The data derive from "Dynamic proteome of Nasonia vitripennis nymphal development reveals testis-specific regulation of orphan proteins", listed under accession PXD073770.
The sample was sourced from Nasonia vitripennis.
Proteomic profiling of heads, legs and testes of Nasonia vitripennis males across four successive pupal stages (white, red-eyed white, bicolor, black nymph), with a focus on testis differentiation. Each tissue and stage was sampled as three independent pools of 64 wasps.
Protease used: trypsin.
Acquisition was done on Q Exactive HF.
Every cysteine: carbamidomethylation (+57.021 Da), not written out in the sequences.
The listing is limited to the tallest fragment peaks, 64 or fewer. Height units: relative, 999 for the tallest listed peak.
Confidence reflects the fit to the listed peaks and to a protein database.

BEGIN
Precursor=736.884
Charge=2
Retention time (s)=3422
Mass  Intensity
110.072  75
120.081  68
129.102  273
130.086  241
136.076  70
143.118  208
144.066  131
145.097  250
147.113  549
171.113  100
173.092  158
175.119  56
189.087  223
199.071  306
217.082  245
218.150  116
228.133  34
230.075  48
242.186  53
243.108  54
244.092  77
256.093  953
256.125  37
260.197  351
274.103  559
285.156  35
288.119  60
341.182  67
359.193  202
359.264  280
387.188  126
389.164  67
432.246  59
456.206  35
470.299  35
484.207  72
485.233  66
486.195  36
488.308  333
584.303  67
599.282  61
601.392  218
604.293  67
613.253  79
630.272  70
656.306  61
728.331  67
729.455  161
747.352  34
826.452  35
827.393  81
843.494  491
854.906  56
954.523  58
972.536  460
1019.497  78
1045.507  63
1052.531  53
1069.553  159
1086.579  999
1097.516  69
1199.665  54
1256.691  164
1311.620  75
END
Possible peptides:
1) DTGLNENQIEVIK, 99%
Molecular formula: C62H105N17O24 | Matched intensity: 79% | Cleavages seen: 11 of 12 | From protein: Uncharacterized protein (A0A7M7Q3P4) | Residues: 392-404 | Protein's organism: Nasonia vitripennis | Measured neutral mass: 1471.753 Da
Ions assigned:
y(1): 147.113
y(2): 260.197
y(3): 359.264
y(4): 488.308
y(5): 601.392
y(6): 729.455
y(7): 843.494
y(8): 972.536
y(9): 1086.579
y(10): 1199.665
y(11): 1256.691
b(2): 217.082
b(3): 274.103
b(4): 387.188
b(6): 630.272
y(1)-H2O: 129.102
y(1)-NH3: 130.086
y(2)-H2O: 242.186
y(4)-H2O: 470.299
y(8)-H2O: 954.523
y(9)-NH3: 1069.553
b(2)-H2O: 199.071
b(3)-H2O: 256.093
b(5)-NH3: 484.207
b(6)-NH3: 613.253
a(2): 189.087
a(4): 359.193
int GL-CO: 143.118
int GL: 171.113
int LN: 228.133
int NQ: 243.108
int NE: 244.092
int GLN: 285.156
int ENQI: 485.233
int NENQ: 486.195
Further peaks fit a co-eluting peptide: TADTILFHHEGGVDIGDVDAK, 3+, precursor 737.36. Ions: b(2) 173.092, y(2) 218.150, b(3) 288.119, b(4) 389.164, y(4) 432.246, y(6) 604.293, y(13) 1311.620